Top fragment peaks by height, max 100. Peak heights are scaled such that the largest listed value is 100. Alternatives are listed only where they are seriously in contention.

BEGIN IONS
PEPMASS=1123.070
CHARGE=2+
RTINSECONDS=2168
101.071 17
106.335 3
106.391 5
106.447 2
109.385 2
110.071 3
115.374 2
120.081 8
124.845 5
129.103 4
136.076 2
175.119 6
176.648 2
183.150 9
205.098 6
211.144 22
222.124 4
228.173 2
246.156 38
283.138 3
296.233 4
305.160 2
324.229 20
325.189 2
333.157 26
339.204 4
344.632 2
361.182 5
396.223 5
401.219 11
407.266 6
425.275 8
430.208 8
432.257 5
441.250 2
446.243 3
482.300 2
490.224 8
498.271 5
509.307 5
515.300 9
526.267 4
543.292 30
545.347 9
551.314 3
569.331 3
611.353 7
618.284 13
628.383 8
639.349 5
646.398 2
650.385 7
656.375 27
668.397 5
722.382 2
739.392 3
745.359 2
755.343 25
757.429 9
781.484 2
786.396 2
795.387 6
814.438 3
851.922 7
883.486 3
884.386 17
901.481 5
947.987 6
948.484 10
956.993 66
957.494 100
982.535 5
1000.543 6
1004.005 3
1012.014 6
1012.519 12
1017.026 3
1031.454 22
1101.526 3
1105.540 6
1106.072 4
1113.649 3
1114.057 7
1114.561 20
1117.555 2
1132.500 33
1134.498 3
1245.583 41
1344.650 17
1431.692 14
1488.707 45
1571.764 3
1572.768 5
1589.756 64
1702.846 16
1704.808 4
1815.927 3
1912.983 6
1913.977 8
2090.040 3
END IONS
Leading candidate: FGQPLITGSVLTFEHQEDAR
Assignment confidence: almost certain
PTMs: none | Calculated mass: 2244.1175 Da | Intensity explained: 85% | Bonds covered: 18 of 19 | Organism: Cellulophaga lytica | Precursor neutral mass: 2244.125 Da
Fragment assignments: 175.119: y1, 246.156: y2, 361.182: y3, 490.224: y4, 618.284: y5, 755.343: y6, 884.386: y7, 1031.454: y8, 1132.500: y9, 1245.583: y10, 1344.650: y11, 1431.692: y12, 1488.707: y13, 1589.756: y14, 795.387: y14 2+, 1702.846: y15, 851.922: y15 2+, 1815.927: y16, 1912.983: y17, 956.993: y17 2+, 205.098: b2, 333.157: b3, 430.208: b4, 543.292: b5, 656.375: b6, 757.429: b7, 814.438: b8, 901.481: b9, 1000.543: b10, 1571.764: y14-H2O, 947.987: y17-H2O 2+, 948.484: y17-NH3 2+, 1012.014: y18-H2O 2+, 1012.519: y18-NH3 2+, 526.267: b5-NH3, 639.349: b6-NH3, 982.535: b10-H2O, 305.160: a3, 515.300: a5, 628.383: a6, 1114.057: prec-H2O 2+, 1114.561: prec-NH3 2+, 183.150: internal PL-CO, 211.144: internal PL, 283.138: internal GQP, 324.229: internal PLI, 339.204: internal QPL, 396.223: internal GQPL, 425.275: internal PLIT, 482.300: internal PLITG, 569.331: internal PLITGS, 101.071: imm Q, 110.071: imm H, 120.081: imm F, 957.494: y17 2+ 13C, 1572.768: y14-H2O 13C, 1913.977: y17 13C

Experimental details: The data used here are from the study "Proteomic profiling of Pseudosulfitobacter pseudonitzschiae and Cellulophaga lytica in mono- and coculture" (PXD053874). Species in the dataset: Cellulophaga lytica and Pseudosulfitobacter pseudonitzschiae. Experimental condition: material: cells from agar colonies; medium: RMAR agar (1.2% agar). Protease for the digest: trypsin. Data were collected with HCD fragmentation on Orbitrap Exploris 480.